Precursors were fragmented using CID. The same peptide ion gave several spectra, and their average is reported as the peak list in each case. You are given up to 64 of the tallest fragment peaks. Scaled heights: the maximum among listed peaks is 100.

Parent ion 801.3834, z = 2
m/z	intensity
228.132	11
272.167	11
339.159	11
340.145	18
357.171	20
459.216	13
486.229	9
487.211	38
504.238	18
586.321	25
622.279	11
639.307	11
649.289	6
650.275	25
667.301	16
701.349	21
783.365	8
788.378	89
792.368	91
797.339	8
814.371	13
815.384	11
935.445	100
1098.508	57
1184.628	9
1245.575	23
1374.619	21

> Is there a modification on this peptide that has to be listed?
Modifications to report: none.

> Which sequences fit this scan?
QVEFYFSDSNLPR - firm, 99%

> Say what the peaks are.
y8: 935.45
prec-H2O++: 792.37
y7: 788.38
y9: 1098.51
b4-NH3: 487.21
b5-NH3: 650.28
y5: 586.32
y10: 1245.58
y11: 1374.62
y6: 701.35
b3: 357.17
b4: 504.24
b3-NH3: 340.15
b5: 667.30
y8-H2O++: 459.22
b6: 814.37
b6 isotope: 815.38
b3-H2O: 339.16
y2: 272.17
b2: 228.13
a5: 639.31
b4-H2O: 486.23
b6-NH3: 797.34
b5-H2O: 649.29